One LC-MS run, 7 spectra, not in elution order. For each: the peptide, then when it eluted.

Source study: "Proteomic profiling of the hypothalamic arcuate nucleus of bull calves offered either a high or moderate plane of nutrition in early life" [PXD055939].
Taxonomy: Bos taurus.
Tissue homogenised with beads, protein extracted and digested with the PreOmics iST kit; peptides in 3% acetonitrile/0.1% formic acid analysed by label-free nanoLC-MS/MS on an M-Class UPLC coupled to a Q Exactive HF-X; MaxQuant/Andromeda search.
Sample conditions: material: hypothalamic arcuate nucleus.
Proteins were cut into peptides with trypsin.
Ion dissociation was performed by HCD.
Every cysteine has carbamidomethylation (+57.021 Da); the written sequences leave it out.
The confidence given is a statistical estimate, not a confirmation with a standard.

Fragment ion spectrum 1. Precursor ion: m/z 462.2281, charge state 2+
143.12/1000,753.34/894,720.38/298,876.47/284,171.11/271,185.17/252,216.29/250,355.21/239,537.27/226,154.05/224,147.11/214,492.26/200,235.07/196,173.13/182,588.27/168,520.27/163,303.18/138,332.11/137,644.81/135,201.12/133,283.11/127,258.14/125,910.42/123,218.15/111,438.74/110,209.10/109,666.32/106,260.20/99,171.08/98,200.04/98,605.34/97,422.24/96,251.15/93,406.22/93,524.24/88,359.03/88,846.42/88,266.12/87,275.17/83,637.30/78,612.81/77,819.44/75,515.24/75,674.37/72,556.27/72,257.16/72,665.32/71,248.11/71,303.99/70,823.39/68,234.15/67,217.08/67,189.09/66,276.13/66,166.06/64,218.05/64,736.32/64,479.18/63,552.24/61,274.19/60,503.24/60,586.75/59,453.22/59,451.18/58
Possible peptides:
* GLSEDFQK (very high, 99%)
Marked peaks: 143.12 is a2, 147.11 is y1, 171.11 is b2, 257.16 is y2-H2O, 258.14 is b3, 275.17 is y2, 332.11 is internal SED, 422.24 is y3, 453.22 is p-H2O++, 479.18 is internal SEDF, 537.27 is y4, 666.32 is y5, 736.32 is y6-NH3, 753.34 is y6
Eluted at 33.5 min

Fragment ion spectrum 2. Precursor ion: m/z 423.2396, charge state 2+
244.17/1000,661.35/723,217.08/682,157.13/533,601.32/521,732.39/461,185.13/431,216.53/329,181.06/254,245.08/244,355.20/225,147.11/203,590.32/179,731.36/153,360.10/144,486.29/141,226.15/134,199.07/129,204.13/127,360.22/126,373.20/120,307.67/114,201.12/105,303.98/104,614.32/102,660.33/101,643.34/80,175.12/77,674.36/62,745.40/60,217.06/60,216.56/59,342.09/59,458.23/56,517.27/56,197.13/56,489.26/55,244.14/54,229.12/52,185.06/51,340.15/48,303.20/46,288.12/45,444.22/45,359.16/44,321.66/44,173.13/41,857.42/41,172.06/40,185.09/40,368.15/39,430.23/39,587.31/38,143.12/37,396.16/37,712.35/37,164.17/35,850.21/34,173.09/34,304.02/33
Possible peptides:
* LAATEGVGK (very high, 99%)
Marked peaks: 147.11 is y1, 157.13 is a2, 185.13 is b2, 204.13 is y2, 303.20 is y3, 359.16 is internal ATEG, 360.22 is y4, 489.26 is y5, 590.32 is y6, 643.34 is y7-H2O, 661.35 is y7, 732.39 is y8
Eluted at 21.3 min

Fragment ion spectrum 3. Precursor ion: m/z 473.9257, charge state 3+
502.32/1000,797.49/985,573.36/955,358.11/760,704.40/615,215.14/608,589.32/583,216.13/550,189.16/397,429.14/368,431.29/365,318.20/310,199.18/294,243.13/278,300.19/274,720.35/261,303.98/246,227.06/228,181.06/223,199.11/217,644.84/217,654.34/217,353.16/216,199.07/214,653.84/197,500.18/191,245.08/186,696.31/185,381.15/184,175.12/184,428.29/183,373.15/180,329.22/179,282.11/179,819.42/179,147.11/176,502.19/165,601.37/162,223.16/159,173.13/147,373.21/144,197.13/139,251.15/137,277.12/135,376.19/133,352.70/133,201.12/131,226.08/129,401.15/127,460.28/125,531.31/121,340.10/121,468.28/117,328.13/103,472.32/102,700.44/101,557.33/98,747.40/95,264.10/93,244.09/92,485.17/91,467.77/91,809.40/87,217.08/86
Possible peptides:
* LEAGDHPVELLAR (very high, 99%)
Marked peaks: 175.12 is y1, 215.14 is a2, 243.13 is b2, 244.09 is internal AGD, 381.15 is internal AGDH, 467.77 is y8++, 472.32 is y4, 589.32 is y11++, 601.37 is y5, 644.84 is y12-H2O++, 653.84 is y12++, 654.34 is y12++ iso1, 700.44 is y6, 797.49 is y7
Eluted at 55.4 min

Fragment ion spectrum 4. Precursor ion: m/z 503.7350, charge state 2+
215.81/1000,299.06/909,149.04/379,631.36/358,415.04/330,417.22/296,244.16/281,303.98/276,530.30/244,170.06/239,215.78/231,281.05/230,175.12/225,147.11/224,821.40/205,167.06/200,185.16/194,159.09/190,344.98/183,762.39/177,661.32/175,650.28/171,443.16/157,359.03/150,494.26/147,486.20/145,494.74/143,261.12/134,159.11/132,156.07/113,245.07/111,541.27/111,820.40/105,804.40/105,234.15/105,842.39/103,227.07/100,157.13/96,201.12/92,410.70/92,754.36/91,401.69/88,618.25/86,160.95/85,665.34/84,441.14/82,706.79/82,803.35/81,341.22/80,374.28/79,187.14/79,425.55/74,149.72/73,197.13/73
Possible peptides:
* EDMTLNQR (very high, 98%)
Marked peaks: 175.12 is y1, 227.07 is b2-H2O, 245.07 is b2, 417.22 is y3, 530.30 is y4, 631.36 is y5, 762.39 is y6
Eluted at 25.9 min

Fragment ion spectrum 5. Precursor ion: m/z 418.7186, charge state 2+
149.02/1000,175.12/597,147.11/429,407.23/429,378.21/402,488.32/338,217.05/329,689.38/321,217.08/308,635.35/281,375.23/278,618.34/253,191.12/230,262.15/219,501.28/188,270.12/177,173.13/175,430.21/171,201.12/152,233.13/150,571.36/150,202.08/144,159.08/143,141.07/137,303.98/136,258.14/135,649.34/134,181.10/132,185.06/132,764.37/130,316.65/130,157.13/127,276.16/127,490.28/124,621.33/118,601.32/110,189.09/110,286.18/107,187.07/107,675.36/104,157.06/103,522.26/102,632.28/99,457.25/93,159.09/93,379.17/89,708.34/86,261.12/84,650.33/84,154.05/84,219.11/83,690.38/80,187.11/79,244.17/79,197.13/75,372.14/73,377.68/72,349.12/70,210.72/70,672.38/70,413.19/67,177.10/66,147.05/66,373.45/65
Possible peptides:
* SNM[Oxidation]LLSR (very high, 99%)
Marked peaks: 175.12 is y1, 185.06 is b2-NH3, 202.08 is b2, 262.15 is y2, 349.12 is b3, 375.23 is y3, 488.32 is y4, 571.36 is y5-CH4SO, 635.35 is y5
Eluted at 27.2 min

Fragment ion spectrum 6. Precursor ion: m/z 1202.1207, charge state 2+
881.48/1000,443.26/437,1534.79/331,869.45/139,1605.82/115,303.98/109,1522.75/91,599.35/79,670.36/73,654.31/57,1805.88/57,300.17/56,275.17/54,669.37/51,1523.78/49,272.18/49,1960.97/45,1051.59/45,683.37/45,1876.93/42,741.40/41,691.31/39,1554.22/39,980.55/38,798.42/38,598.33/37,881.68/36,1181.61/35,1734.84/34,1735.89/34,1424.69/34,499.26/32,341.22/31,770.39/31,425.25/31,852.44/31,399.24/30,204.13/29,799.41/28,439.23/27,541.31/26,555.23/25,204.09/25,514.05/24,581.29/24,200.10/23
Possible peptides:
* WLVQAAEAPEQEAVPGGAGVPAAGK (very high, 99%)
Marked peaks: 200.10 is internal QA, 204.13 is y2, 272.18 is a2, 275.17 is y3, 300.17 is b2, 399.24 is b3, 439.23 is internal PGGAGV, 443.26 is y5, 598.33 is b5, 599.35 is y7, 654.31 is internal PEQEAV, 669.37 is b6, 798.42 is b7, 852.44 is b8-NH3, 869.45 is b8, 881.48 is y11, 980.55 is y12, 1051.59 is y13, 1522.75 is b14, 1534.79 is y17, 1605.82 is y18, 1734.84 is y19, 1805.88 is y20, 1876.93 is y21, 1960.97 is b20
Eluted at 73.7 min

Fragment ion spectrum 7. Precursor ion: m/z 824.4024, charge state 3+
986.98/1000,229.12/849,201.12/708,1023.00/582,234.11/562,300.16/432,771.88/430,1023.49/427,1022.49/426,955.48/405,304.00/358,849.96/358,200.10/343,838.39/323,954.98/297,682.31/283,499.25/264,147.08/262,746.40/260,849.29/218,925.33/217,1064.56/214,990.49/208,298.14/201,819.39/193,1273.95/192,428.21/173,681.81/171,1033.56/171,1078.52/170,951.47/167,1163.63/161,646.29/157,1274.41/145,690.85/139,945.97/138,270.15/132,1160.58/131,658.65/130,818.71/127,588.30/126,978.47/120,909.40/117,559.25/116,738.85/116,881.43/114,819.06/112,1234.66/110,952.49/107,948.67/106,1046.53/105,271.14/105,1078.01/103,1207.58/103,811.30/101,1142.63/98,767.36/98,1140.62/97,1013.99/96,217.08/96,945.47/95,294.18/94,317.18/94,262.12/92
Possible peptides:
* DLAQAPDM[Oxidation]QGGHAVLIASEEQFK (very high, 99%)
Marked peaks: 201.12 is a2, 229.12 is b2, 271.14 is internal AQA, 294.18 is y2, 300.16 is b3, 428.21 is b4, 499.25 is b5, 767.36 is y6, 838.39 is y7, 951.47 is y8, 978.47 is y18-NH3++, 986.98 is y18++, 990.49 is y19-CH4SO++, 1013.99 is y19-NH3++, 1022.49 is y19++, 1023.00 is y19++ iso1, 1064.56 is y9, 1078.01 is y20-NH3++, 1078.52 is y20-NH3++ iso1, 1163.63 is y10, 1234.66 is y11
Eluted at 66.3 min